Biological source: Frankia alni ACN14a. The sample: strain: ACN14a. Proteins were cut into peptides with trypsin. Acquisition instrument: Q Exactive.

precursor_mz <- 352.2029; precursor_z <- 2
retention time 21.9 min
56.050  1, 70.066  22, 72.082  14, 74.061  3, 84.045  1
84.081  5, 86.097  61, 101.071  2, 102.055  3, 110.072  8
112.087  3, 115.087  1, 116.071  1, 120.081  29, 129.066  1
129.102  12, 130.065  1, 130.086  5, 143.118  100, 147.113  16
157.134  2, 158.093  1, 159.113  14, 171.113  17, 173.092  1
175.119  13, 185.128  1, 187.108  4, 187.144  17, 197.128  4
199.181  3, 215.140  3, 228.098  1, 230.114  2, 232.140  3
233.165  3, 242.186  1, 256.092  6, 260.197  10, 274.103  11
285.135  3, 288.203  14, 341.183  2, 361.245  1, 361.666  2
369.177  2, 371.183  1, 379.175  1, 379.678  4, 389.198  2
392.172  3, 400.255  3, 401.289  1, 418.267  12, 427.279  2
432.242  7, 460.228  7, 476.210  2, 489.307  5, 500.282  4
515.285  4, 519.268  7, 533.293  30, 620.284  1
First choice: GLDGTLK
Assignment confidence: secure, 99%
PTMs: none; Theoretical neutral mass: 702.3912 Da; Precursor mass error: +0.1 ppm; Matched intensity: 61%; Cleavages seen: 5 of 6; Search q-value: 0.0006; Species: Frankia alni; Observed mass: 702.391 Da; Order taken from the database: G1-L2
Annotation: immonium T 74.061, immonium K-NH3 84.081, immonium L/I 86.097, y1-H2O 129.102, y1-NH3 130.086, a2 143.118, y1 147.113, b2 171.113, int(TL-CO) 187.144, int(TL-H2O) 197.128, int(TL) 215.140, y2-H2O 242.186, int(DGT-H2O) 256.092, y2 260.197, int(DGT) 274.103, y3 361.245, y4-H2O 400.255, y4 418.267, y5-H2O 515.285, y5 533.293